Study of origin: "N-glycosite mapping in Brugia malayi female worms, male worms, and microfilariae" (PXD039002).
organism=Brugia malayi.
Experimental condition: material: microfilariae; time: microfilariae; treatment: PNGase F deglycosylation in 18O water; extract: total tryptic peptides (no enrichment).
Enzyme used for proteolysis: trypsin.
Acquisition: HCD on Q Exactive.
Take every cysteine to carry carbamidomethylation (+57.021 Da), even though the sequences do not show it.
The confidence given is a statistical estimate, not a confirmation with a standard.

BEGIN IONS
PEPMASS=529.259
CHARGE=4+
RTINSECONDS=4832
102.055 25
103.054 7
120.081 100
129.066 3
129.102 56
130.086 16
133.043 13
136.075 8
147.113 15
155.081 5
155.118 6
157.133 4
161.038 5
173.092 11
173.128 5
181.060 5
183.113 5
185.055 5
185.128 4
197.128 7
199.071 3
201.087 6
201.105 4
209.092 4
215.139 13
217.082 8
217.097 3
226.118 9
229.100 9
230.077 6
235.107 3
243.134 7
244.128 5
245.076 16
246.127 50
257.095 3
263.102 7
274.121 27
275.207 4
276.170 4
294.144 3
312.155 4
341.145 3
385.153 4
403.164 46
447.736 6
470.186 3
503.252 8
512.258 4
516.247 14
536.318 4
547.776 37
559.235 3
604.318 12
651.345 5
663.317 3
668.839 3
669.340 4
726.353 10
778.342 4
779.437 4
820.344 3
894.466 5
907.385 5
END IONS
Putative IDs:
1. CLELFDEIAEDKDNFKK (confidence 0.99)
PTMs: only the fixed ones | Molecular formula: C93H144N22O32S | Bonds covered: 14 of 16 | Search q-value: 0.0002 | From protein: Heat shock protein 90 (bma-hsp-90, A0A0H5S7Y7) | Position in protein: 402-418 | Taxon: Brugia malayi | Neutral mass: 2113.007 Da
Identified fragments:
m/z 147.113: y1
m/z 275.207: y2
m/z 536.318: y4
m/z 651.345: y5
m/z 779.437: y6
m/z 894.466: y7
m/z 447.736: y7 2+
m/z 512.258: y8 2+
m/z 547.776: y9 2+
m/z 604.318: y10 2+
m/z 668.839: y11 2+
m/z 726.353: y12 2+
m/z 274.121: b2
m/z 403.164: b3
m/z 516.247: b4
m/z 663.317: b5
m/z 778.342: b6
m/z 907.385: b7
m/z 129.102: y1-H2O
m/z 130.086: y1-NH3
m/z 503.252: y8-H2O 2+
m/z 385.153: b3-H2O
m/z 133.043: a1
m/z 246.127: a2
m/z 157.133: int(IA-CO)
m/z 173.092: int(AE-CO)
m/z 185.128: int(IA)
m/z 201.087: int(AE)
m/z 215.139: int(LE-CO)
m/z 217.082: int(DE-CO)
m/z 230.077: int(DN)
m/z 235.107: int(FD-CO)
m/z 243.134: int(LE)
m/z 244.128: int(DK)
m/z 245.076: int(DE)
m/z 263.102: int(FD)
m/z 276.170: int(FK)
m/z 102.055: imm. E
m/z 120.081: imm. F
m/z 669.340: y11 2+ M+1